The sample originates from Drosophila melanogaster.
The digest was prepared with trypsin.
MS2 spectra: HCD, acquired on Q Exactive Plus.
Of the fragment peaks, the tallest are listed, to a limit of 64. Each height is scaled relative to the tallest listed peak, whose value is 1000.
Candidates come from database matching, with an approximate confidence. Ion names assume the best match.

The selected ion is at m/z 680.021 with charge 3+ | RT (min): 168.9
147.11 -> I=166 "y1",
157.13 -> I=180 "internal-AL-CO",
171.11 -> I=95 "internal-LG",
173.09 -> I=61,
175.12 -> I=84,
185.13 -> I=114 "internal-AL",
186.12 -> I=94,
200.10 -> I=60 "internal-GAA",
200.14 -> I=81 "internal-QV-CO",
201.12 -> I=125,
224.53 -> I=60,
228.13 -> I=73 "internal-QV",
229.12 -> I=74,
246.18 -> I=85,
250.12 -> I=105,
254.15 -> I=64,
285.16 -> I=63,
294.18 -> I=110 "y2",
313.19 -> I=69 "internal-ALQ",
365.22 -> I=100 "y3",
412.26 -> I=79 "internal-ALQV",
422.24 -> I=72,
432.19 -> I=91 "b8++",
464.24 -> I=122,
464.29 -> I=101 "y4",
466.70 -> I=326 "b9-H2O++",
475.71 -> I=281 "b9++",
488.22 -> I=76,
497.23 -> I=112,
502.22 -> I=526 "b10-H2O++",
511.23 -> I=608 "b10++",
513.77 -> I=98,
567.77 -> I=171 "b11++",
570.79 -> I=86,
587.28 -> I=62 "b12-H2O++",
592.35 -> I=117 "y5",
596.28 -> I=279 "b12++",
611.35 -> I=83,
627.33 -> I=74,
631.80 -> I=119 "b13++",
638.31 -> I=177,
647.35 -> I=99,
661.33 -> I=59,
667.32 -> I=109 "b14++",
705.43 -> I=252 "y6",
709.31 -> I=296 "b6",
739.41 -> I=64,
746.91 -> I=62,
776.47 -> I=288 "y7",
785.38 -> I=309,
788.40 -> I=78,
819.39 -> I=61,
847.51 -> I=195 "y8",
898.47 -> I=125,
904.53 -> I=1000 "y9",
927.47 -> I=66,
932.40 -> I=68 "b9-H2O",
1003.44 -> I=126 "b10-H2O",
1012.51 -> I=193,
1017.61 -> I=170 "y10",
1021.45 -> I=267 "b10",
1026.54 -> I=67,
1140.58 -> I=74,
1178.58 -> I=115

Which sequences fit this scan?
#1 FAHTHDPGSALGAALQVAFK (confidence 0.99)

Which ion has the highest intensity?
m/z 904.53 is identified as y9, representing the last 9 residues (GAALQVAFK), charge 1+.

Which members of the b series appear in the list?
b6, b8, b9, b10, b11, b12, b13 and b14.

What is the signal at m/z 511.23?
The peak at m/z 511.23 is assigned to b10++, which represents the first 10 residues (FAHTHDPGSA), charge 2+.

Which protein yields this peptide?
Secretory 24AB, isoform A (Sec24AB, A1Z813), residues 687 to 706.